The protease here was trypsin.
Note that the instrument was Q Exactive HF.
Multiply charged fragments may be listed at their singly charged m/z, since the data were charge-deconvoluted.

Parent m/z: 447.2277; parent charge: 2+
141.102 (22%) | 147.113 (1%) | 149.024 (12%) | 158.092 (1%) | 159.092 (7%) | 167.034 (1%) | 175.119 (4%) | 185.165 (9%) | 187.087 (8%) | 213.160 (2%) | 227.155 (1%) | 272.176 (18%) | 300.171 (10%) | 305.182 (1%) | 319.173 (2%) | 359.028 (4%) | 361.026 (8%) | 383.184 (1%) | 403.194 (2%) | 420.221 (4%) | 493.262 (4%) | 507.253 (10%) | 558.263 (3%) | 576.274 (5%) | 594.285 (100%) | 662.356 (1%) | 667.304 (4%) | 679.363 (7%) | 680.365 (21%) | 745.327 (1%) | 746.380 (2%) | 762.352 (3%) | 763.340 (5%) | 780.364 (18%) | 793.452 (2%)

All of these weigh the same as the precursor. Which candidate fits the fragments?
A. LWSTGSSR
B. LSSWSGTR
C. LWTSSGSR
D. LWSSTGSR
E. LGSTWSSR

Option D, LWSSTGSR. Matched b and y fragment ions: 5 for A, 3 for B, 5 for C, 7 for D and 2 for E.

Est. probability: 0.99
Explained peaks: 158.09 y1-NH3, 159.09 imm. W, 175.12 y1, 272.18 a2, 300.17 b2, 319.17 y3, 403.19 y4-NH3, 420.22 y4, 507.25 y5, 576.27 y6-H2O, 594.29 y6, 762.35 y7-H2O, 763.34 y7-NH3, 780.36 y7